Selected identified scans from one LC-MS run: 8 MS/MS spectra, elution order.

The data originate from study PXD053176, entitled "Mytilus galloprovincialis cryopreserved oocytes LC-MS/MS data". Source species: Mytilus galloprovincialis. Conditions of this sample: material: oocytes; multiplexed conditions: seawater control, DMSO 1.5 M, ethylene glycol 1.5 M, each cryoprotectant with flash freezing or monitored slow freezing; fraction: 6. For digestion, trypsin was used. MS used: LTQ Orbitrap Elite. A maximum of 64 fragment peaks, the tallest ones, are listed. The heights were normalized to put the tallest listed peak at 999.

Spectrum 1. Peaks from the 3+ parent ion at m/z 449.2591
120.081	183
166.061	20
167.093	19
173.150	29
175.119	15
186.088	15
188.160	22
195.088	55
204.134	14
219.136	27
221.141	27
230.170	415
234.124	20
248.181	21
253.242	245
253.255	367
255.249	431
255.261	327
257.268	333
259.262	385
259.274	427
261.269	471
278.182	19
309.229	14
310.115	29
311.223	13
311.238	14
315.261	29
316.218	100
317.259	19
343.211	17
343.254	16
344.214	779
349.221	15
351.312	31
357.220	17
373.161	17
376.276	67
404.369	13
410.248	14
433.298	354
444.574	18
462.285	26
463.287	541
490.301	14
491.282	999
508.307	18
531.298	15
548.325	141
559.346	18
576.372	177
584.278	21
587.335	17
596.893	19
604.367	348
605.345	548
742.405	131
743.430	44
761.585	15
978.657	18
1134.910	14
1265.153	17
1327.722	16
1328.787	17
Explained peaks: 491.28 -> b_2, 344.21 -> b_1, 605.35 -> y_4, 463.29 -> a_2, 230.17 -> cleaved tag, 433.30 -> y_2, 604.37 -> b_3, 120.08 -> imm F, 576.37 -> a_3, 548.33 -> y_3, 742.41 -> y_5, 316.22 -> a_1, 376.28 -> y_1, 195.09 -> HG internal, 310.12 -> HGD internal, 167.09 -> HG-CO internal, 587.34 -> b_3-NH3, 531.30 -> y_3-NH3
Candidate: [+229.1629]-NFLHGDGK[+229.1629]
Conf.: 99%
Alternative assignments: none found
Calculated mass: 1344.7556 Da
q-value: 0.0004
Source protein: Carnitine O-palmitoyltransferase 2 (MGAL_10B052332, A0A8B6EIF1)
Precursor neutral mass: 1344.755 Da

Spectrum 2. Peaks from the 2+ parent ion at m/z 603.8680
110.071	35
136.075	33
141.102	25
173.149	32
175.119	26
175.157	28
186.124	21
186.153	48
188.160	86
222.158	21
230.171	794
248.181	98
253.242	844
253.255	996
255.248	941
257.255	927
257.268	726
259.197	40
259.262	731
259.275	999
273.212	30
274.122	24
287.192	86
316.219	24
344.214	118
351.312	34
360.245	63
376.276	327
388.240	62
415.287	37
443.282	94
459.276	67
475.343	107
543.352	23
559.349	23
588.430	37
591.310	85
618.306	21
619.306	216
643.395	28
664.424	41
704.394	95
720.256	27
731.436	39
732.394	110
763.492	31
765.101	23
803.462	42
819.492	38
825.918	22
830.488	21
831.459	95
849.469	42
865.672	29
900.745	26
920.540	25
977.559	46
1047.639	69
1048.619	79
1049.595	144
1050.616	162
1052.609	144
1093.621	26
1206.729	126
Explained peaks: 230.17 -> cleaved tag, 376.28 -> y_1, 619.31 -> b_4, 1206.73 -> precursor, 732.39 -> b_5, 475.34 -> y_2, 831.46 -> b_6, 704.39 -> a_5, 287.19 -> b_1, 591.31 -> a_4, 459.28 -> b_3, 360.25 -> a_2, 388.24 -> b_2, 803.46 -> a_6, 259.20 -> a_1, 731.44 -> y_4-NH3, 819.49 -> y_5, 588.43 -> y_3, 920.54 -> y_6
Candidate: [+229.1629]-GTAC[+57.0215]LVK[+229.1629]
Conf.: 90%
Alternative assignments: none found
Calculated mass: 1205.7208 Da
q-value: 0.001
Source protein: Mini-chromosome maintenance complex-binding protein (MGAL_10B064392, A0A8B6DVI9)
Precursor neutral mass: 1205.721 Da

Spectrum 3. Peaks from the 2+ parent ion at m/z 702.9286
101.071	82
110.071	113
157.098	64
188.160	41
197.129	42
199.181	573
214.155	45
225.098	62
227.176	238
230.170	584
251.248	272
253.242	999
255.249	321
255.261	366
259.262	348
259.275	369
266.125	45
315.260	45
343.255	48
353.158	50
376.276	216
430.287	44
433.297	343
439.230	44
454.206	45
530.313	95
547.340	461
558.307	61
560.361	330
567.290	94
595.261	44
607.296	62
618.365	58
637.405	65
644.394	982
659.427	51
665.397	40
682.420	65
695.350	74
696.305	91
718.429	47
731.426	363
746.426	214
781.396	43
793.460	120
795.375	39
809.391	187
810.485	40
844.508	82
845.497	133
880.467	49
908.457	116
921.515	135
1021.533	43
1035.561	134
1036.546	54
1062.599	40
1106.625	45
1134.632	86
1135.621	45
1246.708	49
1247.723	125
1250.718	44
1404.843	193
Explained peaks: 230.17 -> cleaved tag, 560.36 -> y_3, 376.28 -> y_1, 746.43 -> b_5, 1404.84 -> precursor, 845.50 -> b_6, 101.07 -> imm Q, 618.37 -> b_4, 659.43 -> y_4, 343.26 -> b_1, 718.43 -> a_5, 315.26 -> a_1, 430.29 -> b_2, 1062.60 -> y_8
Candidate: [+229.1629]-LSTSQVPSK[+229.1629]
Conf.: 90%
Alternative assignments: none found
Calculated mass: 1403.8390 Da
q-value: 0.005
Precursor neutral mass: 1403.843 Da

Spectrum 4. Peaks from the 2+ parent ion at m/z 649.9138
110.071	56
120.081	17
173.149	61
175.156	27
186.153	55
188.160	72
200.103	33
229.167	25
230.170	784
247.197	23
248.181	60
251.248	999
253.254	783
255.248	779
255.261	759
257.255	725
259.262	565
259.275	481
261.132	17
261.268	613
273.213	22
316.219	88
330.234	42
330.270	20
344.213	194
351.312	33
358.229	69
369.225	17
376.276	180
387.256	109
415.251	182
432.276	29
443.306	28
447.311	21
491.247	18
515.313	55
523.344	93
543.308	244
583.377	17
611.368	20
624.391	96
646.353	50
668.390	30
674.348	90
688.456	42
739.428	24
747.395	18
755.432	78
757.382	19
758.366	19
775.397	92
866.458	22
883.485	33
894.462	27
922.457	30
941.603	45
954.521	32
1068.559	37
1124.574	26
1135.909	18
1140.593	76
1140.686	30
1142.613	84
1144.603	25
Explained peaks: 230.17 -> cleaved tag, 415.25 -> b_2, 376.28 -> y_1, 387.26 -> a_2, 316.22 -> y_4^2+, 358.23 -> b_1, 941.60 -> y_8, 688.46 -> y_5, 330.23 -> a_1, 668.39 -> b_5, 739.43 -> b_6, 447.31 -> y_2, 611.37 -> b_4, 583.38 -> a_4
Candidate: [+229.1629]-QGPVGALAK[+229.1629]
Conf.: 90%
Alternative assignments: none found
Calculated mass: 1297.8124 Da
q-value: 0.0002
Source protein: Transporter (MGAL_10B038240, A0A8B6GX05)
Precursor neutral mass: 1297.813 Da
Probably mixed in: [+229.1629]-NAQMTFK[+229.1629]/2 at m/z 649.37, with 523.34 -> y_2, 543.31 -> b_3, 624.39 -> y_3, 674.35 -> b_4, 755.43 -> y_4, 775.40 -> b_5, 883.49 -> y_5, 954.52 -> y_6

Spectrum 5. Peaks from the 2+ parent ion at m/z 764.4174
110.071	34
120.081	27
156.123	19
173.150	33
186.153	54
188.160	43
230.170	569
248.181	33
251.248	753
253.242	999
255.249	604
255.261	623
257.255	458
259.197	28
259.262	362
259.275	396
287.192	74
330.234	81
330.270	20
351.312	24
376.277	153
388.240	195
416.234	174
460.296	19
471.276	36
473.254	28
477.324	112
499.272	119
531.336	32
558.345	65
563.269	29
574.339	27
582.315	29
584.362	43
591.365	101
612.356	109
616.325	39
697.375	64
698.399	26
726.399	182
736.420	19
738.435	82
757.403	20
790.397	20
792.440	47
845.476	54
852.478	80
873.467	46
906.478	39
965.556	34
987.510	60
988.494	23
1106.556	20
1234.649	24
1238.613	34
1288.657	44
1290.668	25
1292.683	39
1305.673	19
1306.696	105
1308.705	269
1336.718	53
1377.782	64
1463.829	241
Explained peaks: 230.17 -> cleaved tag, 388.24 -> a_2, 726.40 -> b_5-CH4SO, 416.23 -> b_2, 376.28 -> y_1, 499.27 -> b_3-CH4SO, 477.32 -> y_2, 612.36 -> b_4-CH4SO, 591.37 -> y_3, 738.44 -> y_4, 852.48 -> y_5, 287.19 -> b_1, 987.51 -> b_7-CH4SO, 873.47 -> b_6-CH4SO, 965.56 -> y_6, 563.27 -> b_3, 259.20 -> a_1, 120.08 -> imm F, 574.34 -> y_3-NH3, 790.40 -> b_5, 460.30 -> y_2-NH3
Candidate: [+229.1629]-GEM[+15.9949]LNFNTK[+229.1629]
Conf.: 90%
Alternative assignments: none found
Calculated mass: 1526.8169 Da
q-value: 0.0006
Source protein: Uncharacterized protein (MGAL_10B092382B, A0A8B6HP92)
Precursor neutral mass: 1526.820 Da

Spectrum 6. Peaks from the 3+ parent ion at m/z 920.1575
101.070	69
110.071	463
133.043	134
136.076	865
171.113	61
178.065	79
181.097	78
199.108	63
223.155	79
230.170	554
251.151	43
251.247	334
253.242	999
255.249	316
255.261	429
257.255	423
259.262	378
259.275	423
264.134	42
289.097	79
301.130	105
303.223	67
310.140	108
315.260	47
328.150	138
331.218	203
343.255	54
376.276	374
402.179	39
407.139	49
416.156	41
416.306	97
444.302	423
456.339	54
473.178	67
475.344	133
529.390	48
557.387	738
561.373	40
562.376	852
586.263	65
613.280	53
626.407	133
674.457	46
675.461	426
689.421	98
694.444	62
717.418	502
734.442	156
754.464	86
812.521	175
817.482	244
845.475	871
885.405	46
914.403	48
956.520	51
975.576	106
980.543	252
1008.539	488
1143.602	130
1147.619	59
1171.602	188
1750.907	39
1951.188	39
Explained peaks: 845.48 -> b_5, 136.08 -> imm Y, 562.38 -> y_3, 557.39 -> b_3, 230.17 -> cleaved tag, 717.42 -> b_4, 1008.54 -> b_6, 110.07 -> imm H, 675.46 -> y_4, 444.30 -> b_2, 376.28 -> y_1, 980.54 -> a_6, 817.48 -> a_5, 331.22 -> b_1, 1171.60 -> b_7, 812.52 -> y_5, 328.15 -> PTE internal, 133.04 -> imm C(cam), 475.34 -> y_2, 1143.60 -> a_7, 310.14 -> PTE-H2O internal, 975.58 -> y_6, 301.13 -> YH internal, 689.42 -> a_4, 416.31 -> a_2, 289.10 -> C[+57.0215]Q internal, 223.16 -> HI-CO internal, 181.10 -> PT-H2O internal, 101.07 -> imm Q, 473.18 -> GDYH internal, 303.22 -> a_1, 199.11 -> PT internal, 171.11 -> IG internal, 613.28 -> PTEIGD internal, 529.39 -> a_3, 251.15 -> HI internal, 416.16 -> DYH internal, 1750.91 -> y_13, 402.18 -> LC[+57.0215]Q internal
Candidate: [+229.1629]-TILC[+57.0215]QYYPTEIGDYHISVK[+229.1629]
Conf.: 99%
Alternative assignments: none found
Calculated mass: 2757.4453 Da
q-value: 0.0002
Source protein: Filamin (MGAL_10B000650, A0A8B6DL76)
Precursor neutral mass: 2757.451 Da

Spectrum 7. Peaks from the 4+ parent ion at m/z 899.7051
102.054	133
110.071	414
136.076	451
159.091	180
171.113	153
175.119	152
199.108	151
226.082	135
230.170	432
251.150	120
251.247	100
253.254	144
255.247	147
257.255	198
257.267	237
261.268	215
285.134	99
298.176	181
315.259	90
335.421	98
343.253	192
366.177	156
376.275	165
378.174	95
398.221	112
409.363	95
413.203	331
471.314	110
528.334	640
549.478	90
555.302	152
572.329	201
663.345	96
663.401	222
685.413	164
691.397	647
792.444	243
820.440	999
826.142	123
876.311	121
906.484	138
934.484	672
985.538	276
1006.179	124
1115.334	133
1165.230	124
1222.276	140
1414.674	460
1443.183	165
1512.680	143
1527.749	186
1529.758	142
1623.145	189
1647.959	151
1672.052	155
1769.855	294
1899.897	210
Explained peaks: 820.44 -> b_6, 934.48 -> b_7, 691.40 -> b_5, 528.33 -> b_4, 1414.67 -> y_11, 136.08 -> imm Y, 230.17 -> cleaved tag, 110.07 -> imm H, 413.20 -> PTVD internal, 1769.86 -> y_14, 985.54 -> y_7, 792.44 -> a_6, 663.40 -> a_5, 572.33 -> y_4, 343.25 -> b_1, 298.18 -> VPT internal, 159.09 -> imm W, 685.41 -> y_5, 366.18 -> DIH internal, 171.11 -> IG internal, 555.30 -> y_4-NH3, 175.12 -> y_1, 199.11 -> PT internal, 906.48 -> a_7, 102.05 -> imm E, 251.15 -> IH internal, 398.22 -> LHF internal, 471.31 -> b_3, 285.13 -> HF internal, 663.35 -> PTVDIH internal, 315.26 -> a_1
Candidate: [+229.1629]-LAGGYENVPTVDIHMNQIGNEENWLHFLR
Conf.: 90%
Alternative assignments: none found
Calculated mass: 3594.7881 Da
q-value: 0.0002
Source protein: procollagen-lysine 5-dioxygenase (MGAL_10B048243, A0A8B6E669)
Precursor neutral mass: 3594.791 Da

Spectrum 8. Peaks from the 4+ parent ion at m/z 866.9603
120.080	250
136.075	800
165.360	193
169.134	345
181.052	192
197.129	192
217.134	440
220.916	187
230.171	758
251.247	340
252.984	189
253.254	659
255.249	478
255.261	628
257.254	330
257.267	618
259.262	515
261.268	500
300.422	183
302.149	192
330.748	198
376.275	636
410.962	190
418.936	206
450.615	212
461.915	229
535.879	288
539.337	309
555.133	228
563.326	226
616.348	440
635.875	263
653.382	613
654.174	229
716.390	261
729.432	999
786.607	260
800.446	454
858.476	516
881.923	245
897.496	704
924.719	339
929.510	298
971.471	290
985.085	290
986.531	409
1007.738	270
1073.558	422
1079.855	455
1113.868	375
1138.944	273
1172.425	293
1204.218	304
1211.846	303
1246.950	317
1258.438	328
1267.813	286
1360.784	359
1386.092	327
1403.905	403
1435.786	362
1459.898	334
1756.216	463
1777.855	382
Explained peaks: 729.43 -> b_5, 136.08 -> imm Y, 230.17 -> cleaved tag, 897.50 -> y_6, 376.28 -> y_1, 653.38 -> y_4, 858.48 -> b_6, 800.45 -> y_5, 616.35 -> b_4, 1073.56 -> b_9, 986.53 -> b_8, 539.34 -> y_2, 929.51 -> b_7, 120.08 -> imm F, 302.15 -> PFG internal
Candidate: [+229.1629]-VASELEAGSLYVNNYNVYPVGVPFGGYK[+229.1629]
Conf.: 90%
Alternative assignments: none found
Calculated mass: 3463.8070 Da
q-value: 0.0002
Precursor neutral mass: 3463.812 Da